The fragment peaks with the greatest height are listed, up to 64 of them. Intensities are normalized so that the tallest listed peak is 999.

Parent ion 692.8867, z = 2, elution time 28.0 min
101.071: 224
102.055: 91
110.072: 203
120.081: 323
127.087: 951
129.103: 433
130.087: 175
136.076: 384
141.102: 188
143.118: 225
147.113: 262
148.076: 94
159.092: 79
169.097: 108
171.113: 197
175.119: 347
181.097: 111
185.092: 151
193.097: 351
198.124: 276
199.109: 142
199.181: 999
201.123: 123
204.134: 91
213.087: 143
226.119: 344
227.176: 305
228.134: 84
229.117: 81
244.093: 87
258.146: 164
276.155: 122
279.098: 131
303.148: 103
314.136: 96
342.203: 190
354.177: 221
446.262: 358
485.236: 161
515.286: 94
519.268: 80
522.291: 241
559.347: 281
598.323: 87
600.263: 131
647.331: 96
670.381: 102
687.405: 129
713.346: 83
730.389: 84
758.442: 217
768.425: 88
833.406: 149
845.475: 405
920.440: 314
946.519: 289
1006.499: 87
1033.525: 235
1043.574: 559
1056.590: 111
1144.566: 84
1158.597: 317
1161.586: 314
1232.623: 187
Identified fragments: y1 +K at 147.11, y2 +E at 276.16, y4 +GI at 446.26, y5 +I at 559.35, y6 +Q at 687.41, y7 +A at 758.44, y8 +S at 845.48, y9 +T at 946.52, y10 +P at 1043.57, y10 2+ at 522.29, y11 +D at 1158.60, b2 +IL at 227.18, b3 +D at 342.20, y1-H2O at 129.10, y1-NH3 at 130.09, y2-H2O at 258.15, y6-NH3 at 670.38, a2 at 199.18, int DPT at 314.14, int PTSAQ at 485.24, int PTSAQI at 598.32, Imm-Q at 101.07, Imm-E at 102.06
Rank 1: ILDPTSAQIGIEK 0.99
Chemical formula: C61H105N15O21 | Monoisotopic mass: 1383.7609 Da | Precursor mass error: -1.5 ppm | Share of listed intensity explained: 45% | Cleavages seen: 10 of 12 | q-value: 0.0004 | Order not shown by the fragments: G10-I11

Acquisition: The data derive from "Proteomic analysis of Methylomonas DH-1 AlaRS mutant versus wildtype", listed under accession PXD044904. The sample material stems from Methylomonas sp. Sample details: strain: DH-1; material: cells; medium: nitrate mineral salts medium with 20% methane. Digestion was done with trypsin. Recorded with HCD fragmentation (instrument: Q Exactive Plus).